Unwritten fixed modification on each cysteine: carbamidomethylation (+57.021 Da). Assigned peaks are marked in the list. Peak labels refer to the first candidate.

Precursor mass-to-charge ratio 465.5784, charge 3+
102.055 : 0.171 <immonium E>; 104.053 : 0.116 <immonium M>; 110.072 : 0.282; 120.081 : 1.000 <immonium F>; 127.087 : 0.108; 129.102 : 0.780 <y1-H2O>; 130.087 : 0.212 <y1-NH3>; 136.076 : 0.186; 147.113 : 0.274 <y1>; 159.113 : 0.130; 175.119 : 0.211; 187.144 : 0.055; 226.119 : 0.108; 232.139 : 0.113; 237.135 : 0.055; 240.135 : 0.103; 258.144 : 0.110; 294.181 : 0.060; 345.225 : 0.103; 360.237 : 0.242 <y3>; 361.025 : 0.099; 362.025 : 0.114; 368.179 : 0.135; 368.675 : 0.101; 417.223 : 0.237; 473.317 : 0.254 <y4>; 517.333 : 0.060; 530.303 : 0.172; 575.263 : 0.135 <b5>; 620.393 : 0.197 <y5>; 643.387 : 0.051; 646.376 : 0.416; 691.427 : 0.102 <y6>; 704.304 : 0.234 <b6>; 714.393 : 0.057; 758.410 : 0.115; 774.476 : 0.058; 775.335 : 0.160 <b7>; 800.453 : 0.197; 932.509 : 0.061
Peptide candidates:
- MRDTAEAFLGRK | 0.99
Calculated mass: 1393.7136 Da; Precursor neutral mass: 1393.713 Da; Order not shown by the fragments: M1-A5, G10-R11

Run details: The sample was sourced from Dreissena polymorpha. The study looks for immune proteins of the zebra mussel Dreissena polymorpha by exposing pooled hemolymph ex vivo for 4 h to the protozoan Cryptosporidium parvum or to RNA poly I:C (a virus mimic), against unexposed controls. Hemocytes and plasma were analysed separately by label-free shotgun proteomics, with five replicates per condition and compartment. Digestion of the proteins employed trypsin. Which instrument? Q Exactive HF.